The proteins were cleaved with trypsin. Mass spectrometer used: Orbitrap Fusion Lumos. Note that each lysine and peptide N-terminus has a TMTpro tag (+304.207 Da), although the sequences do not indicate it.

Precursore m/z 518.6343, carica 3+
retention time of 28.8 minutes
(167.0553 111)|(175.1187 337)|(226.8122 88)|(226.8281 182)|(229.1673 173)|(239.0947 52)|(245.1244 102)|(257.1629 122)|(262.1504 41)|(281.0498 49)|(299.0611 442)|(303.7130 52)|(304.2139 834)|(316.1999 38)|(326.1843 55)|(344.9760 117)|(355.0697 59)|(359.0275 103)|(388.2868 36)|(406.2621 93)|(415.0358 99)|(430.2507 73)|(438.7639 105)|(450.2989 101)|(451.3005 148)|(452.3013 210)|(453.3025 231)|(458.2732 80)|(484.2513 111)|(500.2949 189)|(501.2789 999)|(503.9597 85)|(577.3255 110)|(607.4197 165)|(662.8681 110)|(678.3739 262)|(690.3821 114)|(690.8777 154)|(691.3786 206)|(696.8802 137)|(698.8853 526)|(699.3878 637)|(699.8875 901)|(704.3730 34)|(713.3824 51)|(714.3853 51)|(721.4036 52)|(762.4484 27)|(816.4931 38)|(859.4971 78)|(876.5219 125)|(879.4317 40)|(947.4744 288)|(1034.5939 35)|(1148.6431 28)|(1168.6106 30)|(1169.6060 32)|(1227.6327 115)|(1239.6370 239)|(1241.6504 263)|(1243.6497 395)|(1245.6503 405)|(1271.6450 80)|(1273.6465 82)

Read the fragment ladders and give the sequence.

The precursor sits at m/z 518.6343 with charge 3+, so the neutral mass is 1552.881 Da.

y fragments, read from the C-terminus, starting with one water and one proton (19.018):
y1 175.1187: +156.1009 = R
y2 607.4197: +432.3010 = K(+304.21)
y(n) 876.5219: +269.1022 = residues left unassigned
y(n) 1034.5939: +158.0720 = a gap, perhaps A + S, or G + T
y(n) 1148.6431: +114.0492 = N
From the final y ion to the whole peptide (MH+): 405.25 = T with the terminal +304.21

b fragments, read from the N-terminus, starting with one proton (1.007):
b1 406.2621: +405.2548 = T with the terminal +304.21
b3 577.3255: +171.0634 = a gap, perhaps G + N
b4 678.3739: +101.0484 = T
b(n) 947.4744: +269.1005 = residues left unassigned
From the last b ion to the whole peptide (MH+ - H2O): 588.40 = a gap, perhaps K(+304.21) + R

Given the precursor mass, the b ion at 577.3255 and the y ion at 1034.5939 break bonds that are 57.02 apart: G

Result: TNGT[gap 269.1005]KR, incomplete where a mass is shown.

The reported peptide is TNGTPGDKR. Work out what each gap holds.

PGD weighs 269.101, for the gap of 269.1005.
The peptide's calculated mass is 1552.882 Da.

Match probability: 99%
Assigned peaks:
- y1, 175.1187
- y2, 607.4197
- y2(2+), 304.2139
- y5, 876.5219
- y5(2+), 438.7639
- y7, 1034.5939
- y8, 1148.6431
- b1, 406.2621
- b3, 577.3255
- b4, 678.3739
- b7, 947.4744
- y4-NH3, 762.4484
- y5-NH3, 859.4971
- y5-NH3(2+), 430.2507